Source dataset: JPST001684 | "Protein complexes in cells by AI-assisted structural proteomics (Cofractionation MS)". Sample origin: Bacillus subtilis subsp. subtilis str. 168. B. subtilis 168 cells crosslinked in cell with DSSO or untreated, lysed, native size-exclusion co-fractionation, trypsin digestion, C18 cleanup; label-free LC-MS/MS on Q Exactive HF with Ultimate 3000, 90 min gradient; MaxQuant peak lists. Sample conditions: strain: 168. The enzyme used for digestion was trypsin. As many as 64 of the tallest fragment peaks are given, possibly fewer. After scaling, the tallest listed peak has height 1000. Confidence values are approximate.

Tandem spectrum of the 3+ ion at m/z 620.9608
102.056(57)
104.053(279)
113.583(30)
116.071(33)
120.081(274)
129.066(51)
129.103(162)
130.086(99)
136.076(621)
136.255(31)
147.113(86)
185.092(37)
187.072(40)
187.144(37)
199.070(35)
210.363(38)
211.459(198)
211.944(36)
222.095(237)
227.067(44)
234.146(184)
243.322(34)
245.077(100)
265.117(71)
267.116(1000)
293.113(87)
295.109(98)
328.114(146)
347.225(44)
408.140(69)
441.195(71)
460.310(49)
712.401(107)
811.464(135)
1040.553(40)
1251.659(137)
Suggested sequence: MYEDAPDDIVHDLLSK - secure
PTMs: none
Chemical formula: C81H125N19O29S
Theoretical neutral mass: 1859.8611 Da
Mass error: -0.3 ppm
Bond coverage: 8 of 15
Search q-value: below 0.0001
Measured neutral mass: 1859.861 Da
Order taken from the database: M1-Y2, E3-A5, P6-I9, H11-D12
Assigned peaks: 147.113 [y1] | 234.146 [y2] | 347.225 [y3] | 460.310 [y4] | 712.401 [y6] | 811.464 [y7] | 1251.659 [y11] | 295.109 [b2] | 129.103 [y1-H2O] | 130.086 [y1-NH3] | 267.116 [a2] | 187.072 [internal DA] | 227.067 [internal ED-H2O] | 245.077 [internal ED] | 265.117 [internal YE-CO] | 293.113 [internal YE] | 328.114 [internal PDD] | 408.140 [internal YED] | 441.195 [internal PDDI] | 102.056 [imm. E] | 104.053 [imm. M] | 136.076 [imm. Y]